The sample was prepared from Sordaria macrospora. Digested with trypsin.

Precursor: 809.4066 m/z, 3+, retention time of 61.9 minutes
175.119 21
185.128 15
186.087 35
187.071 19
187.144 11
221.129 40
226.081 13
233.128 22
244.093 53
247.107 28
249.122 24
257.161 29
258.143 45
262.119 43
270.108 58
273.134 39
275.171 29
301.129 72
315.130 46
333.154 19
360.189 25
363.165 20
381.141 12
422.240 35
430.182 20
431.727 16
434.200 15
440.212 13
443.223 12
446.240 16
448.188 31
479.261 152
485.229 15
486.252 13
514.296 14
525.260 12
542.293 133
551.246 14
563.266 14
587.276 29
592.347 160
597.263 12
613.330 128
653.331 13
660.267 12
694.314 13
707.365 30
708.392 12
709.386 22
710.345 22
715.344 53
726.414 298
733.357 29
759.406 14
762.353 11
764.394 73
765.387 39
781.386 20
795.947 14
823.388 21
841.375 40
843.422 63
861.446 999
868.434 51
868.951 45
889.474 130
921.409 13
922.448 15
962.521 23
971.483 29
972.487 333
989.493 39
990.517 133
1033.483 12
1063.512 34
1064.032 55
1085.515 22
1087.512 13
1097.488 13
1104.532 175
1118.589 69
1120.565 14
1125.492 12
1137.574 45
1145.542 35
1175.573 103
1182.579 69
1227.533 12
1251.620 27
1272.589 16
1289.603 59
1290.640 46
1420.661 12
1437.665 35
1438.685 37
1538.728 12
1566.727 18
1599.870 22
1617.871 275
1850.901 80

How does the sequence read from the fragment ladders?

With m/z 809.4066 and charge 3+, the precursor has a neutral mass of 2425.198 Da.

Reading from the C-terminal end, the y series starts at water plus a proton (19.018):
y2 275.171: +256.153 = possibly K + Q
y3 422.240: +147.069 = F
y4 479.261: +57.021 = G
y5 592.347: +113.086 = L/I
y6 707.365: +115.018 = D
y7 764.394: +57.029 = G
y8 861.446: +97.052 = P
y9 989.493: +128.047 = Q
y10 1104.532: +115.039 = D
y11 1175.573: +71.041 = A
y12 1289.603: +114.030 = N
Remaining mass between the last y ion and MH+: 1136.60 = a gap, not read here

b ladder, read from the N-terminal end, beginning with a proton (1.007):
b? 443.223: +442.216 = a gap, not read here
b? 542.293: +99.070 = V
b? 613.330: +71.037 = A
b? 726.414: +113.084 = L/I
b? 889.474: +163.060 = Y
b? 990.517: +101.043 = T
b? 1251.620: +261.103 = possibly F + N

Across the two ladders, b 990.517 to the complement of y 1289.603: 147.09 = F

These steps get as far as [442.216 Da]VALYTFNADQPGDLGF[256.153 Da], leaving the gaps open. I and L are not distinguished.

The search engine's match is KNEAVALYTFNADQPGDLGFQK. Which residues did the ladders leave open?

The gap of 442.216 is KNEA, calculated 442.218.
The gap of 256.153 is QK, calculated 256.154.
Calculated mass 2425.191 Da; observed 2425.198 Da.

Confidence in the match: near certain, 99%
Fragment matches: {"y8": 861.446, "y9-17": 972.487, "b7": 726.414, "y10": 1104.532, "y5": 592.347, "y4": 479.261, "b5": 542.293, "b9": 990.517, "b8": 889.474, "b6": 613.330, "y11": 1175.573, "y7": 764.394, "y8-18": 843.422, "y12": 1289.603, "int. PGD": 270.108, "int. NE": 244.093, "int. NEA": 315.130, "y2-17": 258.143, "int. FN": 262.119, "int. TF-28": 221.129, "y9": 989.493, "y3": 422.240, "int. NA": 186.087, "y6": 707.365, "y2": 275.171, "y2-18": 257.161, "y9-18": 971.483, "b11": 1251.620, "int. TF": 249.122, "b13-18^2": 710.345, "b7-17": 709.386, "b15-17^2": 823.388, "int. TFN": 363.165, "int. FNA": 333.154, "int. AD": 187.071, "int. LGFQ": 446.240, "y12-17": 1272.589, "int. TFNA": 434.200, "int. AL": 185.128, "a5": 514.296, "b10-17": 1120.565, "y10-17": 1087.512, "int. NE-18": 226.081, "y9-18^2": 486.252, "int. PGDLG": 440.212, "b12-17^2": 653.331, "b4": 443.223, "b7-18": 708.392, "b13-17": 1420.661, "b5-17": 525.260}